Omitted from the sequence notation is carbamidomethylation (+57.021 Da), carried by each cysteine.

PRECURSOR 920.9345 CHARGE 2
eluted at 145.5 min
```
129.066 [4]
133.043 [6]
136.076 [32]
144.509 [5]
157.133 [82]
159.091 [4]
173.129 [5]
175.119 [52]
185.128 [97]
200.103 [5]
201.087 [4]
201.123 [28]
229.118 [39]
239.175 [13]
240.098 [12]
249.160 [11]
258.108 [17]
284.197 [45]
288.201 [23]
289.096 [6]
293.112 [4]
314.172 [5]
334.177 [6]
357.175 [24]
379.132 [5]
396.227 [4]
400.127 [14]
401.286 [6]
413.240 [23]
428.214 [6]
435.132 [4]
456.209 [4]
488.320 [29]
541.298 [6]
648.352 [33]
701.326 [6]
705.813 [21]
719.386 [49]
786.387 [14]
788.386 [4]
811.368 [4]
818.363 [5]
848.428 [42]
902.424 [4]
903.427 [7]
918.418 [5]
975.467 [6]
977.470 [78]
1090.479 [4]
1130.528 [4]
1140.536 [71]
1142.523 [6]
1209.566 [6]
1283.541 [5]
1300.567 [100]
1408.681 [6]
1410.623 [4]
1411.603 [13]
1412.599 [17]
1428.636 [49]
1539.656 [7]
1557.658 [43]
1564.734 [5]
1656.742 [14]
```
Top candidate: AIVEQCYEEACSLIR
Assignment confidence: confident
Mods: only the fixed ones; Molecular formula: C77H125N21O27S2; Monoisotopic mass: 1839.8495 Da; Share of listed intensity explained: 86%; Bond coverage: 13 of 14; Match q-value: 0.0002; Neutral mass: 1839.854 Da
Assignments:
m/z 175.119: y1
m/z 288.201: y2
m/z 401.286: y3
m/z 488.320: y4
m/z 648.352: y5
m/z 719.386: y6
m/z 848.428: y7
m/z 977.470: y8
m/z 1140.536: y9
m/z 1300.567: y10
m/z 1428.636: y11
m/z 1557.658: y12
m/z 1656.742: y13
m/z 185.128: b2
m/z 284.197: b3
m/z 413.240: b4
m/z 541.298: b5
m/z 701.326: b6
m/z 1283.541: y10-NH3
m/z 1410.623: y11-H2O
m/z 1411.603: y11-NH3
m/z 705.813: y11-H2O++
m/z 1539.656: y12-H2O
m/z 157.133: a2
m/z 173.129: int(SL-CO)
m/z 201.087: int(EA)
m/z 201.123: int(SL)
m/z 229.118: int(VE)
m/z 240.098: int(EQ-H2O)
m/z 258.108: int(EQ)
m/z 289.096: int(QC)
m/z 293.112: int(YE)
m/z 357.175: int(VEQ)
m/z 133.043: imm(C(cam))
m/z 136.076: imm(Y)
m/z 1412.599: y11-NH3 M+1

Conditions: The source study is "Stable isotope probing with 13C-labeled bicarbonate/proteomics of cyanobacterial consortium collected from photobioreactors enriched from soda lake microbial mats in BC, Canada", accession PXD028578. The sample was prepared from Phormidium sp. OSCR. Experimental condition: material: cell pellet; treatment: 13C-bicarbonate (2% 13C); setting: stirred photobioreactor, 16:8 h light:dark. The digestion used trypsin. Setup: Q Exactive, HCD.